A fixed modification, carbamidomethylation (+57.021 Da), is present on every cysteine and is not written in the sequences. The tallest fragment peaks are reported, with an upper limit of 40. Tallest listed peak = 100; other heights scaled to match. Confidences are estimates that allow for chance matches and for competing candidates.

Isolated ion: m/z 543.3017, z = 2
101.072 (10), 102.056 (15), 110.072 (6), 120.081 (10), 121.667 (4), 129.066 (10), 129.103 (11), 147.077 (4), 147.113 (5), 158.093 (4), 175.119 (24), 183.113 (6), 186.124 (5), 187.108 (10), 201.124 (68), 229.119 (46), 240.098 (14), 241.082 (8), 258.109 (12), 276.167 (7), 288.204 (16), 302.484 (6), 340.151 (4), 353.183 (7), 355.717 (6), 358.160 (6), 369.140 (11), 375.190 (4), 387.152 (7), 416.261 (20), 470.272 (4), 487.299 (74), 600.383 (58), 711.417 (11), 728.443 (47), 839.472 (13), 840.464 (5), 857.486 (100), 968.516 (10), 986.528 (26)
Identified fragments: 175.119 (y(1) +R), 288.204 (y(2) +L), 416.261 (y(3) +Q), 487.299 (y(4) +A), 600.383 (y(5) +L), 728.443 (y(6) +Q), 857.486 (y(7) +E), 986.528 (y(8) +E), 229.119 (b(2) +VE), 358.160 (b(3) +E), 158.093 (y(1)-NH3), 470.272 (y(4)-NH3), 711.417 (y(6)-NH3), 839.472 (y(7)-H2O), 840.464 (y(7)-NH3), 968.516 (y(8)-H2O), 340.151 (b(3)-H2O), 201.124 (a(2)), 240.098 (internal EQ-H2O), 258.109 (internal EQ), 369.140 (internal EEQ-H2O), 387.152 (internal EEQ), 101.072 (imm(Q)), 102.056 (imm(E))
Sequence: VEEQLAQLR
Confidence: 0.99
Elemental formula: C46H80N14O16; Calculated monoisotopic mass: 1084.5877 Da; Error: +1.1 ppm; Backbone bonds with an ion: 8 of 8; Measured neutral mass: 1084.589 Da; Order taken from the database: none

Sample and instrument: The analysed material came from Homo sapiens. The digesting enzyme was trypsin. Data were collected with HCD fragmentation on Q Exactive.